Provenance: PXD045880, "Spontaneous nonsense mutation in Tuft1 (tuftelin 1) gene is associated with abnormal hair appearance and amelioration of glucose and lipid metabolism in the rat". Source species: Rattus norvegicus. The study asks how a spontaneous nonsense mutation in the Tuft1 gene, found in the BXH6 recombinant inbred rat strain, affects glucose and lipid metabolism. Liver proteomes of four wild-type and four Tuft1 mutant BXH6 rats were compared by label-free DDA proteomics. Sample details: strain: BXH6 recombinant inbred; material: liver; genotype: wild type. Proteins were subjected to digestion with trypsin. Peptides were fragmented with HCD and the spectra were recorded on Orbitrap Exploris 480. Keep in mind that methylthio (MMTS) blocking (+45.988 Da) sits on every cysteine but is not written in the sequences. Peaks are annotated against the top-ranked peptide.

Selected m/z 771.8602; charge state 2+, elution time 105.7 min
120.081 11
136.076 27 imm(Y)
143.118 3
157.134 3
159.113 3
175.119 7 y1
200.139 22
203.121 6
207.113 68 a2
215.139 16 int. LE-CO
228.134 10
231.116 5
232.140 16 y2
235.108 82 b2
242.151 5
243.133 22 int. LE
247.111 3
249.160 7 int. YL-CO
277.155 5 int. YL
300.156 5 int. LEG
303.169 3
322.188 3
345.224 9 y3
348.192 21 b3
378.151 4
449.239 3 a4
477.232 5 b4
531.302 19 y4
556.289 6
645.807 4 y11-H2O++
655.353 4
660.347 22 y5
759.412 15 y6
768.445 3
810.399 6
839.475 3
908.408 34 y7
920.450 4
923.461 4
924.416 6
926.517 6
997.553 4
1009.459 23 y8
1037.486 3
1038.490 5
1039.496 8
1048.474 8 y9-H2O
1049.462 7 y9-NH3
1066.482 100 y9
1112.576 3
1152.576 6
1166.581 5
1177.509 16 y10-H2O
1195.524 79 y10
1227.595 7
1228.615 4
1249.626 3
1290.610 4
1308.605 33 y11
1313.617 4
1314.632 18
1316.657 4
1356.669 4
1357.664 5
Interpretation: AYLEGTCVEWLGR [very high, 99%]
Modified residues: only the fixed ones
Monoisotopic mass: 1541.7007 Da
Precursor mass error: +3.4 ppm
Intensity explained: 76%
Bonds covered: 11 of 12
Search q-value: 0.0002